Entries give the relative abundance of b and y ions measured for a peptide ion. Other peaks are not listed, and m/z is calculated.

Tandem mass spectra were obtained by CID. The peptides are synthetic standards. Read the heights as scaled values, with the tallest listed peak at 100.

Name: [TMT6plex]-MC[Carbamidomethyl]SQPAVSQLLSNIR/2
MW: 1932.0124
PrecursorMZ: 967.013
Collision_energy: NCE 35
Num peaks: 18
361.211 13 b1+
489.278 7 y4+
521.241 13 b2+
602.362 13 y5+
608.273 13 b3+
736.332 67 b4+
833.385 13 b5+
904.422 27 b6+
930.537 47 y8+
1003.490 13 b7+
1029.605 7 y9+
1197.695 100 y11+
1218.581 13 b9+
1325.754 7 y12+
1331.665 7 b10+
1412.786 13 y13+
1444.749 7 b11+
1572.816 20 y14+

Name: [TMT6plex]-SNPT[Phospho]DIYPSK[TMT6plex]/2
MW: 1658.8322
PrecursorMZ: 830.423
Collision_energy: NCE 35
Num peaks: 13
317.202 8 b1+
376.276 19 y1+
431.245 46 b2+
463.308 4 y2+
560.361 100 y3+
709.312 8 b4+
723.424 58 y4+
836.508 42 y5+
937.423 23 b6+
951.535 54 y6+
1100.486 35 b7+
1132.549 23 y7+
1229.602 15 y8+

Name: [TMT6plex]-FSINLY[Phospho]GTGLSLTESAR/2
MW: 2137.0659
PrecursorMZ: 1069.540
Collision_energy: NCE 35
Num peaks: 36
333.188 20 y3+
377.239 43 b1+
462.231 13 y4+
464.271 59 b2+
467.254 1 y9++
546.288 4 y11++
563.278 33 y5+
577.355 57 b3+
676.362 28 y6+
691.398 100 b4+
724.345 2 y13++
763.394 76 y7+
781.367 4 y14++
804.482 67 b5+
837.909 5 y15++
876.479 29 y8+
881.425 7 y16++
933.500 72 y9+
1034.548 42 y10+
1047.511 99 b6+
1091.569 70 y11+
1104.533 17 b7+
1205.581 10 b8+
1262.602 17 b9+
1334.599 58 y12+
1375.686 49 b10+
1447.683 57 y13+
1462.718 5 b11+
1561.726 95 y14+
1575.802 4 b12+
1674.810 27 y15+
1676.850 3 b13+
1761.842 39 y16+
1805.892 22 b14+
1892.924 3 b15+
1963.962 10 b16+

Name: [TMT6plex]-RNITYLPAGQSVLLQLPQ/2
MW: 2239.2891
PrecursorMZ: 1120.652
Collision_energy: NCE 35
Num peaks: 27
613.398 1 b3+
672.385 1 b10++
714.446 1 b4+
715.901 2 b11++
765.435 9 b12++
810.508 1 y7+
821.978 14 b13++
877.509 10 b5+
878.520 15 b14++
897.540 1 y8+
942.549 100 b15++
990.593 36 b6+
999.091 76 b16++
1025.599 2 y9+
1047.617 4 b17++
1082.620 1 y10+
1158.683 3 b8+
1215.705 2 b9+
1250.710 5 y12+
1343.763 3 b10+
1363.794 1 y13+
1430.795 1 b11+
1529.864 5 b12+
1642.948 4 b13+
1756.032 4 b14+
1884.090 3 b15+
1997.175 8 b16+